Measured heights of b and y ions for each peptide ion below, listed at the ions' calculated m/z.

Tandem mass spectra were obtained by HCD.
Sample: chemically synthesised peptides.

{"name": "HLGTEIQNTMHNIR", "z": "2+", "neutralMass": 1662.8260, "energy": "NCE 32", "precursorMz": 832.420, "msms": [[175.12,17,"y1+"],[251.15,77,"b2+"],[288.20,6,"y2+"],[308.17,5,"b3+"],[402.25,8,"y3+"],[409.22,4,"b4+"],[538.26,11,"b5+"],[539.30,10,"y4+"],[563.79,2,"y9++"],[651.35,6,"b6+"],[670.35,6,"y5+"],[707.35,8,"y12++"],[763.89,14,"y13++"],[771.39,7,"y6+"],[779.40,4,"b7+"],[885.44,16,"y7+"],[893.45,2,"b8+"],[994.50,2,"b9+"],[1013.49,29,"y8+"],[1125.54,3,"b10+"],[1126.58,23,"y9+"],[1255.62,10,"y10+"],[1356.67,12,"y11+"],[1376.64,2,"b12+"],[1413.69,100,"y12+"],[1489.72,2,"b13+"],[1526.77,22,"y13+"]]}

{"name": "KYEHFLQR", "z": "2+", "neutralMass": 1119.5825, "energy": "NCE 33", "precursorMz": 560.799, "msms": [[175.12,35,"y1+"],[292.17,14,"b2+"],[303.18,12,"y2+"],[350.70,28,"y5++"],[415.22,11,"y6++"],[416.26,25,"y3+"],[421.21,12,"b3+"],[496.75,39,"y7++"],[558.27,12,"b4+"],[563.33,62,"y4+"],[700.39,89,"y5+"],[705.34,8,"b5+"],[818.42,8,"b6+"],[829.43,100,"y6+"],[946.48,4,"b7+"],[992.49,90,"y7+"]]}

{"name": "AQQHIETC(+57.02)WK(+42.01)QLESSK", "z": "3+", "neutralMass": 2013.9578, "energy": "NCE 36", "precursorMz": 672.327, "msms": [[147.11,39,"y1+"],[200.10,20,"b2+"],[234.14,46,"y2+"],[321.18,100,"y3+"],[328.16,9,"b3+"],[354.18,14,"b6++"],[404.70,3,"b7++"],[431.24,10,"y7++"],[450.22,64,"y4+"],[465.22,64,"b4+"],[524.28,10,"y8++"],[563.30,86,"y5+"],[578.30,75,"b5+"],[691.36,96,"y6+"],[707.35,62,"b6+"],[719.34,4,"y11++"],[808.39,36,"b7+"],[861.47,99,"y7+"],[968.43,41,"b8+"],[1047.55,37,"y8+"],[1154.50,21,"b9+"],[1324.61,4,"b10+"]]}

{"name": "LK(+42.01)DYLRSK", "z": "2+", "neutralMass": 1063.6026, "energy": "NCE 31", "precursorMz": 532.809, "msms": [[147.11,7,"y1+"],[234.14,2,"y2+"],[284.20,21,"b2+"],[390.25,7,"y3+"],[399.22,10,"b3+"],[476.27,45,"y7++"],[503.33,7,"y4+"],[666.39,22,"y5+"],[781.42,100,"y6+"],[831.47,2,"b6+"],[918.50,1,"b7+"],[951.53,25,"y7+"]]}